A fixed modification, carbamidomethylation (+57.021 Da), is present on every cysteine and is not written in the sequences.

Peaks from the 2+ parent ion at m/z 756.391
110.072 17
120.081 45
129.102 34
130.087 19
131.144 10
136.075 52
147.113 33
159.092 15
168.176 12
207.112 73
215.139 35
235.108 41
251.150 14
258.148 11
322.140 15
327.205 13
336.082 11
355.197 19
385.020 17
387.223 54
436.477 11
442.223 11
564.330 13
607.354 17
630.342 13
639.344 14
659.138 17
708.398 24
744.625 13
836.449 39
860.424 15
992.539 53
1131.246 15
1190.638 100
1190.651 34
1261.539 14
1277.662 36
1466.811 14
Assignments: {"207.112": "a2", "992.539": "y9", "120.081": "imm F", "235.108": "b2", "836.449": "y7", "1277.662": "y12", "129.102": "y1-H2O", "1190.651": "y11", "147.113": "y1", "708.398": "y6", "130.087": "y1-NH3", "355.197": "internal-PTGV", "607.354": "y5", "322.140": "b3", "639.344": "y12++", "630.342": "y12-H2O++"}
Top candidate: SFSPTGVQTSLM(ox)LK [99%]
Elemental formula: C66H110N16O22S; Share of listed intensity explained: 51%; Cleavages seen: 7 of 13; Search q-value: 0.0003; Observed mass: 1510.767 Da

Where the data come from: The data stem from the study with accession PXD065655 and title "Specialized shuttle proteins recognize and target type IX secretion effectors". Derived from Flavobacterium johnsoniae. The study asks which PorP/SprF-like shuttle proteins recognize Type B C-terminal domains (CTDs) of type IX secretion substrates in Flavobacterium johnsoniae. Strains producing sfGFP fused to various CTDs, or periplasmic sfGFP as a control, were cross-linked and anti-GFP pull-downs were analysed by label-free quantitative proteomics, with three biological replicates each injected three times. Protease for the digest: trypsin. Spectrometer: Q Exactive Plus. Peaks come from MaxQuant's processed lists, in which most multiply charged fragments are given as 1+.